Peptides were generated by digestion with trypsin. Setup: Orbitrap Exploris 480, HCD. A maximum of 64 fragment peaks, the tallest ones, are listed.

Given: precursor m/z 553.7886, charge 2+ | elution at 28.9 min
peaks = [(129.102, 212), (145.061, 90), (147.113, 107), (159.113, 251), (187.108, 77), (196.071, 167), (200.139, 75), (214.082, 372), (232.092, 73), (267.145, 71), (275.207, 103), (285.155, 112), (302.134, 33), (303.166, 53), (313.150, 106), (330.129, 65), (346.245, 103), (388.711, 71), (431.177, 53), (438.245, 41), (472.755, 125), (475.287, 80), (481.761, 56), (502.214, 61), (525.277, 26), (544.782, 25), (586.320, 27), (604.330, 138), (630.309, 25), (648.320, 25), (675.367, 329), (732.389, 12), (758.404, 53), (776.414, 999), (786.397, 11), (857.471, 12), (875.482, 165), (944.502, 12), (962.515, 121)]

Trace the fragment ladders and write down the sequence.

The precursor at m/z 553.7886 with charge 2+ has a neutral mass of 1105.563 Da.

y series from the C-terminal end, starting value H2O + H+ (19.018):
y1 147.113: +128.095 = K
y2 275.207: +128.094 = K
y3 346.245: +71.038 = A
y4 475.287: +129.042 = E
y5 604.330: +129.043 = E
y6 675.367: +71.037 = A
y7 776.414: +101.047 = T
y8 875.482: +99.068 = V
y9 962.515: +87.033 = S
Remainder from the last y ion to MH+: 144.05 = possibly G + S

The b series is read from the N-terminus and starts from a proton (1.007):
b2 145.061: +144.054 = possibly G + S
b3 232.092: +87.031 = S

These steps get as far as [gap 144.054]SVTAEEAKK, leaving the gaps open.

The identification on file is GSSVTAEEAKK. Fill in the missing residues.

The gap of 144.054 is GS, calculated 144.053.
Total: 1105.562 Da calculated, 1105.563 Da from the precursor.

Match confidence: very strong
Assignments:
129.102  y1-H2O
145.061  b2
147.113  y1
159.113  int(SV-CO)
187.108  int(SV)
200.139  int(AK)
214.082  b3-H2O
232.092  b3
275.207  y2
302.134  int(TAE)
313.150  b4-H2O
330.129  int(AEE)
346.245  y3
388.711  y7²⁺
431.177  int(TAEE)
438.245  y8²⁺
472.755  y9-H2O²⁺
475.287  y4
481.761  y9²⁺
525.277  y10²⁺
544.782  precursor-H2O²⁺
586.320  y5-H2O
604.330  y5
675.367  y6
758.404  y7-H2O
776.414  y7
857.471  y8-H2O
875.482  y8
944.502  y9-H2O
962.515  y9